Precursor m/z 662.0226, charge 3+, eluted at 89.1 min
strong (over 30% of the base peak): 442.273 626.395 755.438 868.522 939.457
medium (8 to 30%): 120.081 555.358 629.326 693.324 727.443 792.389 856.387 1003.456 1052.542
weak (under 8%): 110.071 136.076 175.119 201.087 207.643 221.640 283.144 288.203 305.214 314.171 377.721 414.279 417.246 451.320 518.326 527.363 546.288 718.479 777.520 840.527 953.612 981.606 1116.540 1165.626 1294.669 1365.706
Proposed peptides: {"(tmtpro)-HIAELIFYM(ox)EELR": "99%"}
Modifications: a TMTpro tag on the N-terminus and oxidation on M9
Chemical formula: C85[13C]7H143N19[15N]2O25S
Theoretical neutral mass: 1983.0460 Da
Mass error: -0.0 ppm
Intensity explained: 96%
Bonds covered: 12 of 12
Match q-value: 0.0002
Protein's organism: Rattus norvegicus
Peak annotations: 755.438 b4 | 939.457 y7-CH4SO | 442.273 b1 | 626.395 b3 | 868.522 b5 | 555.358 b2 | 792.389 y6-CH4SO | 1052.542 y8-CH4SO | 1003.456 y7 | 856.387 y6 | 727.443 a4 | 120.081 F immonium | 629.326 y5-CH4SO | 693.324 y5 | 221.640 b1^2 | 1165.626 y9-CH4SO | 840.527 a5 | 288.203 y2 | 1294.669 y10-CH4SO | 175.119 y1 | 414.279 a1 | 1116.540 y8 | 527.363 a2 | 136.076 Y immonium | 546.288 y4 | 1365.706 y11-CH4SO | 981.606 b6 | 314.171 internal IAE | 201.087 internal AE | 110.071 H immonium | 417.246 y3 | 305.214 cleaved tag | 953.612 a6

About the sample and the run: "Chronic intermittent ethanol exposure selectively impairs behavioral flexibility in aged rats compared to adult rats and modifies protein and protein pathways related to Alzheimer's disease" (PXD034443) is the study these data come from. Sample from Rattus norvegicus. Digested with trypsin. Acquisition instrument: Q Exactive HF.